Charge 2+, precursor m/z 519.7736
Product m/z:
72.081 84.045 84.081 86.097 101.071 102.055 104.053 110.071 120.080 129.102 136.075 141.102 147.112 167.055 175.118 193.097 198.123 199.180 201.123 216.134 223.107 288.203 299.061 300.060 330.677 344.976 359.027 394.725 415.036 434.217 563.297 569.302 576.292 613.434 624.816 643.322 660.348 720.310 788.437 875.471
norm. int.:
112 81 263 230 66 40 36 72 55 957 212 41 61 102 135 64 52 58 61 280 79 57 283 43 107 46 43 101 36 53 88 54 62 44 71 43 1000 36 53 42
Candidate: YSKPGLSMR
ID confidence: confident
Modifications: none
Elemental formula: C45H75N13O13S
Calculated mass: 1037.5328 Da
Precursor mass error: -0.1 ppm
Explained intensity: 45%
Cleavages seen: 5 of 8
Protein: Ribosome quality control complex subunit TCF25 (Tcf25, Q8R3L2)
Location: 229-237
Organism: Mus musculus
Stretches of unproven order: G5-M8
What each peak is: 84.081 (imm. K-NH3); 86.097 (imm. L/I); 104.053 (imm. M); 136.075 (imm. Y); 175.118 (y1); 223.107 (a2); 330.677 (y6 2+); 394.725 (y7 2+); 563.297 (y5); 643.322 (y6-NH3); 660.348 (y6); 788.437 (y7); 875.471 (y8)

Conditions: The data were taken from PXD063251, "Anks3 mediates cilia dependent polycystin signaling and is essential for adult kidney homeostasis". In terms of species, the sample is from Mus musculus. Experimental condition: strain: Pkd1 flox/flox; Pax8rtTA; TetOCre; material: primary kidney cell culture; extract: anti-Anks3 immunoprecipitate, 75 kDa gel band. Cleavage enzyme: trypsin. Run on Q Exactive Plus.